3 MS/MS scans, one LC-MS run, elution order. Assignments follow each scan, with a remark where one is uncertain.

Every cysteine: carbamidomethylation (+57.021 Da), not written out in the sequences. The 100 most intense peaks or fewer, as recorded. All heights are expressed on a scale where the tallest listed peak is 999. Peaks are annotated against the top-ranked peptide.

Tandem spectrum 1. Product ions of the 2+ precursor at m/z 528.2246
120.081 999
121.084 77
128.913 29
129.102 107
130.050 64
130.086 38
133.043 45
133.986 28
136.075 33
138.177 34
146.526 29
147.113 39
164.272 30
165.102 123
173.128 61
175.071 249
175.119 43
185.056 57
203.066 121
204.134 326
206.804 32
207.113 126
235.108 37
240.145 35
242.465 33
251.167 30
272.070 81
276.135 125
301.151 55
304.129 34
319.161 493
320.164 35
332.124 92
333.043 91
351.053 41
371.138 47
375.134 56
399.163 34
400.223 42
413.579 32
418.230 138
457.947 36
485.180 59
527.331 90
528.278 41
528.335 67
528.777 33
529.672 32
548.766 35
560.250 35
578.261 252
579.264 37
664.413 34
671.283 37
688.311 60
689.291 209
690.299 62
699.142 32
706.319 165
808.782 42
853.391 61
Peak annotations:
y1 +K	147.11
y2 +G	204.13
y3 +N[Deamidated]	319.16
y4 +V	418.23
y5 +C	578.26
y6 +Q	706.32
y7 +F	853.39
b2 +DS	203.07
y1-H2O	129.10
y1-NH3	130.09
y3-H2O	301.15
y6-NH3	689.29
b2-H2O	185.06
b3-H2O	332.12
a2	175.07
internal SF-CO	207.11
internal SF	235.11
internal FQ	276.14
internal CVN[Deamidated]	375.13
immonium F	120.08
immonium C(cam)	133.04
immonium F isotope	121.08
y3 isotope	320.16
y5 isotope	579.26
y6-NH3 isotope	690.30
Proposed peptide: DSFQCVN[Deamidated]GK
How sure: 99%
PTMs: deamidation on N7 | Cleavages seen: 7 of 8

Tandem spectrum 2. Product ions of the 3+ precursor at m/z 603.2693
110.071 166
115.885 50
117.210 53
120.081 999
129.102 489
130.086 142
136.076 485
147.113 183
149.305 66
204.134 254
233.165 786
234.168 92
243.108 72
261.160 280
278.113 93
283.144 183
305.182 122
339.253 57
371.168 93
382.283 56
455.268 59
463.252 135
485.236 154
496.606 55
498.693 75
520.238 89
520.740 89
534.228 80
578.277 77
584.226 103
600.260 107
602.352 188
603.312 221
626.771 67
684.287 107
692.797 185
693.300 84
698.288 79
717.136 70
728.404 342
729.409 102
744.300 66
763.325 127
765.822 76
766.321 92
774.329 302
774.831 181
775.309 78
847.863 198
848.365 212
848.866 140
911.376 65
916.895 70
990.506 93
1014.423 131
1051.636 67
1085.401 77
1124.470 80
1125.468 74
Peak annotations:
y1 +K	147.11
y2 +G	204.13
y3 +T	305.18
y5 +GT	463.25
y6 +D[Cation:Na]	600.26
y7 +Y	763.33
y9 +NH	1014.42
y12++ +NQQ	692.80
y13++ +Y	774.33
y14++ +F	847.86
b2 +IF	261.16
y1-H2O	129.10
y1-NH3	130.09
y10-H2O	1124.47
y11-H2O++	626.77
y12-NH3++	684.29
y13-NH3++	765.82
a2	233.17
internal NQ	243.11
internal YN	278.11
internal NQQ	371.17
internal YNQQ	534.23
immonium H	110.07
immonium F	120.08
immonium Y	136.08
a2 isotope	234.17
y12++ isotope	693.30
y13-NH3++ isotope	766.32
y13++ isotope	774.83
y14++ isotope	848.37
y14++ 2nd isotope	848.87
y10-H2O isotope	1125.47
Proposed peptide: IFYNQQNHYDGTTGK, carrying a sodium ion in place of a proton (+21.982 Da) at an undetermined site
How sure: 90%

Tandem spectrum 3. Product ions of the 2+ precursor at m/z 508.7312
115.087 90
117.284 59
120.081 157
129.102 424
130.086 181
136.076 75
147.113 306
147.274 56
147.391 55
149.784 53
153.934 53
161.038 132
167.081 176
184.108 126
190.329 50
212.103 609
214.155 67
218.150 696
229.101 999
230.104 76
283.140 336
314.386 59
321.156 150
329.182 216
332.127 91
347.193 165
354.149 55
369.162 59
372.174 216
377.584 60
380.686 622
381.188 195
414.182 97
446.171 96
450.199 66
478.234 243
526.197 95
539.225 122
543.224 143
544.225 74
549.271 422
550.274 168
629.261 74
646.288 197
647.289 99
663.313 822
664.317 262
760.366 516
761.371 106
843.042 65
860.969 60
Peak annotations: no ion series assigned
Proposed peptide: no peptide assigned

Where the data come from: The digest was prepared with trypsin. The mass spectrometer used for acquisition was Q Exactive.